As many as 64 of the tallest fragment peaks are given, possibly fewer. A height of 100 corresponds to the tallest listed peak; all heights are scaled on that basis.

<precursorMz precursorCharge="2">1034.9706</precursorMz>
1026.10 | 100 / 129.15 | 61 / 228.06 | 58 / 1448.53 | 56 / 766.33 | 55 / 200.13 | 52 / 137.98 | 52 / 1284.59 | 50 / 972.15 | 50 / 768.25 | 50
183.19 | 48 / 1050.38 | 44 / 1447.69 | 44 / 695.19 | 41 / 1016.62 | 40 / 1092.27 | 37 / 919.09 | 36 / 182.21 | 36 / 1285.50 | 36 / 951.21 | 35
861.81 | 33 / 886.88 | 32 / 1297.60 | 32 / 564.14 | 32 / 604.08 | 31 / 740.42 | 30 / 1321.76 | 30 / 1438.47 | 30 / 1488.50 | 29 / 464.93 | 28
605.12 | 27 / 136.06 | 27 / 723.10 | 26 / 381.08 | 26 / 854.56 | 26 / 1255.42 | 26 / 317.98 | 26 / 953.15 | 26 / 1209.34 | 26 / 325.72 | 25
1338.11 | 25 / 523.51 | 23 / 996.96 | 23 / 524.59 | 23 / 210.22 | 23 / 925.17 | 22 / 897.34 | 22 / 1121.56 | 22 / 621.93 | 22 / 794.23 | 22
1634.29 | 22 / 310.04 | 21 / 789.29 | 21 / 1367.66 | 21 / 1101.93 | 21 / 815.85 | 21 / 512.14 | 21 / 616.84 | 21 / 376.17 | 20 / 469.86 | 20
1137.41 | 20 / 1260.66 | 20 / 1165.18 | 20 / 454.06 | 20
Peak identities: y3 at 376.17 | y5 at 564.14 | y6 at 695.19 | y7 at 766.33 | y10 at 1050.38 | y11 at 1121.56 | y12 at 1284.59 | y13 at 1447.69 | b2 at 228.06 | y1-H2O at 129.15 | b2-H2O at 210.22 | b6-H2O at 604.08 | b7-NH3 at 768.25 | b14-NH3 at 1488.50 | a2 at 200.13 | prec-H2O^2 at 1026.10 | imm Y at 136.06 | y12 M+1 at 1285.50
Possible sequences: {"QVSSGYYYANGIAMSTDNK": "almost certain"}
Modifications: none | Calculated mass: 2067.9208 Da | Explained intensity: 37% | Bonds covered: 9 of 18 | Measured neutral mass: 2067.927 Da

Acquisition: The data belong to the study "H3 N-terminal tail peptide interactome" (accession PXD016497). The sample derives from Xenopus laevis. The sample: material: egg extract; extract: biotinylated H3.3 N-terminal tail peptide pull-down, streptavidin beads. Proteolysis: trypsin. Measured on Orbitrap Fusion (HCD). The fragment scans are low resolution (about ±0.5 m/z).